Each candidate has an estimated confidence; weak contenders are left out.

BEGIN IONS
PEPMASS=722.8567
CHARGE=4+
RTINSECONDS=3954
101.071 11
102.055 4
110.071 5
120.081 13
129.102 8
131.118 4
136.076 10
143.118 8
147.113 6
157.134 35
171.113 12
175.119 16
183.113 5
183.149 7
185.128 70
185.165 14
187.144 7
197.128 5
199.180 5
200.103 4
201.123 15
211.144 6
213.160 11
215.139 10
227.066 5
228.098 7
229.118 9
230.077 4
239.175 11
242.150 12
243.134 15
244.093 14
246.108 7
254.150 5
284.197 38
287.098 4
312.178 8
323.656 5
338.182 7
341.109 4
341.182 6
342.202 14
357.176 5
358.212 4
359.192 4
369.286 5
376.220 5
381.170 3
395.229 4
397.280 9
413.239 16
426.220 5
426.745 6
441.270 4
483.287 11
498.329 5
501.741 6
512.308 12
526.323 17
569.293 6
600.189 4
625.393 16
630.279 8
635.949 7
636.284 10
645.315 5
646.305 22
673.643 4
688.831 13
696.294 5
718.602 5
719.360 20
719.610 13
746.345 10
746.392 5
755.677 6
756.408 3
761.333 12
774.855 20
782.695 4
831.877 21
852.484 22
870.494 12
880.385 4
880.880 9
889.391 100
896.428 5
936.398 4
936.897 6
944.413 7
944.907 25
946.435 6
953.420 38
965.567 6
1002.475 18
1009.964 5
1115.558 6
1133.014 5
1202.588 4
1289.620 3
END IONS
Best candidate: IAVLEVSGTIQDNGDSSSLLGADGYNHR
Certainty: high, 99%
Elemental formula: C121H194N36O46
Precursor error: +1.0 ppm
Intensity explained: 79%
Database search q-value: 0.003
Protein match: Putative signal peptide peptidase SppA (sppA, O34525)
Position in protein: 60-87
Precursor neutral mass: 2887.398 Da
Residues the ladder does not order: I1-A2, S7-T9, Q11-D12, G21-A22, G24-Y25
Peak assignments: 101.071 = immonium Q, 102.055 = immonium E, 110.071 = immonium H, 136.076 = immonium Y, 143.118 = int. AV-CO, 157.134 = a(2), 171.113 = int. AV, 175.119 = y(1), 183.113 = int. SL-H2O, 185.128 = b(2), 185.165 = int. VL-CO, 187.144 = int. TI-CO, 197.128 = int. TI-H2O, 201.123 = int. SL, 213.160 = int. VL, 215.139 = int. TI, 228.098 = int. SGT-H2O, 229.118 = int. EV, 230.077 = int. DN, 242.150 = int. IQ, 243.134 = int. LE, 244.093 = int. QD, 246.108 = int. SGT, 284.197 = b(3), 287.098 = int. DNG, 312.178 = y(2), 323.656 = y(5)^2+, 342.202 = int. VLE, 357.176 = int. IQD, 359.192 = int. SGTI, 369.286 = a(4), 381.170 = y(6)^2+, 397.280 = b(4), 413.239 = int. AVLE, 426.220 = y(3), 441.270 = int. VLEV, 498.329 = a(5), 501.741 = y(9)^2+, 526.323 = b(5), 625.393 = b(6), 635.949 = y(18)^3+, 636.284 = y(18)^3+ M+1, 645.315 = y(12)^2+, 646.305 = y(5), 673.643 = y(19)^3+, 688.831 = y(13)^2+, 718.602 = prec-NH3^4+, 746.345 = y(14)^2+, 761.333 = y(6), 774.855 = y(15)^2+, 831.877 = y(16)^2+, 852.484 = b(9)-H2O, 870.494 = b(9), 880.385 = y(17)-H2O^2+, 880.880 = y(17)-NH3^2+, 889.391 = y(8), 944.413 = y(18)-H2O^2+, 944.907 = y(18)-NH3^2+, 953.420 = y(18)^2+, 965.567 = b(10)-H2O, 1002.475 = y(9), 1009.964 = y(19)^2+, 1115.558 = y(10), 1202.588 = y(11), 1289.620 = y(12)

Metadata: Taxon: Bacillus subtilis subsp. subtilis str. 168. Experimental condition: strain: 168; material: cell debris (insoluble fraction); treatment: in-cell crosslinking with DSSO; fraction: SCX 2, SEC 7. Protease used: trypsin. The data come from Q Exactive HF.